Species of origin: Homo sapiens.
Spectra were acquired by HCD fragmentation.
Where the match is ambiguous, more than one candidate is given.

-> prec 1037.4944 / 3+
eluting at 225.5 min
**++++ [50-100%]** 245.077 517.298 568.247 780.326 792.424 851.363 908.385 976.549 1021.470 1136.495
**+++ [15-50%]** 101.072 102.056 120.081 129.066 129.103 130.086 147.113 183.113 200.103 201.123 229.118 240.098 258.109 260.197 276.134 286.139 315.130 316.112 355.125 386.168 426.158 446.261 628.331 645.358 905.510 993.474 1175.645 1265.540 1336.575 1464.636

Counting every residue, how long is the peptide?
Length: 29 residues.

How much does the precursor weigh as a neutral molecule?
3109.461 Da, the result of (m/z minus 1.00728) times 3.

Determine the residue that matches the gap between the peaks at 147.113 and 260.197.
The interval measures 113.084 and matches leucine or isoleucine (L/I), residue mass 113.084.

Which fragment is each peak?
  147.113 y1+
  260.197 y2+
  446.261 y4+
  517.298 y5+
  645.358 y6+
  792.424 y7+
  905.510 y8+
  976.549 y9+
  1175.645 y11+
  568.247 b5+
  780.326 b7+
  851.363 b8+
  908.385 b9+
  1021.470 b10+
  1136.495 b11+
  1265.540 b12+
  1336.575 b13+
  1464.636 b14+
  129.103 y1-H2O+
  130.086 y1-NH3+
  628.331 y6-NH3+
  993.474 a10+
  129.066 internal AG
  200.103 internal AQ
  201.123 internal ID-CO
  229.118 internal ID
  240.098 internal EQ-H2O
  245.077 internal DE
  258.109 internal EQ
  276.134 internal FQ
  286.139 internal GID
  315.130 internal QDA
  316.112 internal DEA
  386.168 internal DAQA
  101.072 immonium Q
  102.056 immonium E
  120.081 immonium F

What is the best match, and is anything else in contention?
1. [Gln->pyro-Glu]-QANRDPDAGIDEAQVEQDAQALFQAGELK (99%)

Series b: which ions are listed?
b5, b7, b8, b9, b10, b11, b12, b13 and b14.

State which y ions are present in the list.
y1, y2, y4, y5, y6, y7, y8, y9 and y11.